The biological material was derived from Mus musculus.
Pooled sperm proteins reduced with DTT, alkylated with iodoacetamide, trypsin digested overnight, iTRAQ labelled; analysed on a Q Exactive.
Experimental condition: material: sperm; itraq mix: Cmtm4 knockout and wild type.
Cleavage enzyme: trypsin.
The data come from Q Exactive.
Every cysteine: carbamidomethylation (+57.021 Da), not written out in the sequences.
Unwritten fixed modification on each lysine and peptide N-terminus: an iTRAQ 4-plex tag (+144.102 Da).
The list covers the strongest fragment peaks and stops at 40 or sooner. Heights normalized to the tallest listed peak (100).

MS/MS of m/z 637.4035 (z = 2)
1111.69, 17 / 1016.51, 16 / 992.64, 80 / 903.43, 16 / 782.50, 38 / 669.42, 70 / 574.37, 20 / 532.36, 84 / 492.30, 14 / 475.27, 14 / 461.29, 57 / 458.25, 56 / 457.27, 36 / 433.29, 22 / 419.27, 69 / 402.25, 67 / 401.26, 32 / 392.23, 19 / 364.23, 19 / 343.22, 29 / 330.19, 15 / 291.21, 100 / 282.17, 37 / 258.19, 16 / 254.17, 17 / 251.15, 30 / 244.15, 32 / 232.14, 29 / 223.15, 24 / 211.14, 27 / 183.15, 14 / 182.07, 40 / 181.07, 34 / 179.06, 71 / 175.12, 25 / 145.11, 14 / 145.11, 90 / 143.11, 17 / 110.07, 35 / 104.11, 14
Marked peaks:
291.21	y1
419.27	y2
532.36	y3
669.42	y4
782.50	y5
992.64	y7
282.17	b1
492.30	b3
401.26	y2-H2O
402.25	y2-NH3
254.17	a1
183.15	internal-PL-CO
211.14	internal-PL
223.15	internal-LH-CO
251.15	internal-LH
364.23	internal-LLH
461.29	internal-PLLH
574.37	internal-PLLHI
110.07	H immonium
145.11	whole tag
Best match: HPLLHIQK
Estimated probability: 99%
Modified residues: only the fixed ones | Elemental formula: C54[13C]6H100N16[15N]2O12 | Precursor mass error: +1.1 ppm | Bonds covered: 6 of 7 | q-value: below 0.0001 | Precursor neutral mass: 1272.792 Da